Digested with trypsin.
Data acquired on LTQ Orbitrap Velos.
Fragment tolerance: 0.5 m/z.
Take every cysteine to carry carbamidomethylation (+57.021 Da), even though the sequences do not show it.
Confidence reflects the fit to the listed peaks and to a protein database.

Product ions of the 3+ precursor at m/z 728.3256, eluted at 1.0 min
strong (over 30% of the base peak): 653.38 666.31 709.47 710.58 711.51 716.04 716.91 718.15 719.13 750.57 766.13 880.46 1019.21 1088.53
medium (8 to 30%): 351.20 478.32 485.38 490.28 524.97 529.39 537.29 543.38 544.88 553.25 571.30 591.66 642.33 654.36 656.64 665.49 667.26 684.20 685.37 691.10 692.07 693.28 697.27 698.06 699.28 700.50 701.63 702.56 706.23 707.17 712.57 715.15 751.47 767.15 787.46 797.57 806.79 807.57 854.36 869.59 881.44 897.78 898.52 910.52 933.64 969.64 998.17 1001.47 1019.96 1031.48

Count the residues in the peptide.
20 residues long.

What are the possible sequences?
- STEAGGSYTFSSQNIYDEVK	99%

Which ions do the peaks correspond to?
[(490.28, "y4"), (544.88, "b11²⁺"), (653.38, "y5"), (654.36, "y5 M+1"), (665.49, "y11²⁺"), (709.47, "b14²⁺"), (716.04, "y12²⁺"), (766.13, "b15²⁺"), (797.57, "y13²⁺"), (854.36, "b9"), (869.59, "y15²⁺"), (880.46, "y7"), (881.44, "y7 M+1"), (933.64, "y17²⁺"), (969.64, "b18²⁺"), (998.17, "y18²⁺"), (1001.47, "b10"), (1019.21, "b19²⁺"), (1088.53, "b11")]